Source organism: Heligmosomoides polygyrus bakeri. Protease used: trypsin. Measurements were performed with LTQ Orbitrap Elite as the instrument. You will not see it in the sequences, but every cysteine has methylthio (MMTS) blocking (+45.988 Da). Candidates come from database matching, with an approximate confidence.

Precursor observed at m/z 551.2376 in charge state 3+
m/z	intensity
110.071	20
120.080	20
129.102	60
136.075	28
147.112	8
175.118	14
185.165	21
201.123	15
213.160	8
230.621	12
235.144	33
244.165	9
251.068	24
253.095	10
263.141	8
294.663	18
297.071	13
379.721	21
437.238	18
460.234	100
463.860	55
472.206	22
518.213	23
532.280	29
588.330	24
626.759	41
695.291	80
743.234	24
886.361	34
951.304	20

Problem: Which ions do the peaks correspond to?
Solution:
ion	m/z
imm(H)	110.07
imm(Y)	136.08
y1	175.12
y4++	230.62
a2	235.14
internal HD	253.10
b2	263.14
y7++	379.72
y8++	437.24
y4	460.23
y12+++	463.86
y13+++	518.21
y5	588.33
y11++	626.76
y12++	695.29
b8	951.30

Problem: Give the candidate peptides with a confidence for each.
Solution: {"VYHDCDDGIKPGMR": "almost certain"}